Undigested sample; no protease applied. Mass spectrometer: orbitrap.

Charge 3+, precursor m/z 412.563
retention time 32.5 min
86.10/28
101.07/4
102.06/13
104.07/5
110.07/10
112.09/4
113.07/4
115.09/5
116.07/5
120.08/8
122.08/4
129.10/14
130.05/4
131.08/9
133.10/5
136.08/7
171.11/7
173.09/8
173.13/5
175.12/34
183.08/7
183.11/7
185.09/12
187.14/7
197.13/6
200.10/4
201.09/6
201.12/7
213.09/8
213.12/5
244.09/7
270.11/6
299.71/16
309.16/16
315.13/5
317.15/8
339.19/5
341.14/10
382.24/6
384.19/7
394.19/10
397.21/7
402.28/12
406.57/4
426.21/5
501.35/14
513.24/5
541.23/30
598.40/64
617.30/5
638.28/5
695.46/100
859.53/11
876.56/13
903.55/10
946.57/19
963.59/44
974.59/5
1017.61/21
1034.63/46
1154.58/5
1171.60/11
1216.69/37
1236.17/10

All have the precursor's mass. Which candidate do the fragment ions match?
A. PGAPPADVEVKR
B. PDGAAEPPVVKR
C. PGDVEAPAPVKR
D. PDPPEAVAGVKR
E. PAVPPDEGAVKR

Candidate B, PDGAAEPPVVKR. Tally of matched b and y ions: 2 for A, 11 for B, 3 for C, 3 for D and 2 for E.

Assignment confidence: 0.99
Peak annotations:
ion	m/z
y1+	175.12
y3+	402.28
y4+	501.35
y5+	598.40
y5++	299.71
y6+	695.46
b2+	213.09
b3+	270.11
b4+	341.14
b6+	541.23
b7+	638.28
a2+	185.09
GAA internal	200.10
DGA internal	244.09
DGAA internal	315.13
E immonium	102.06
R-NH3 immonium	112.09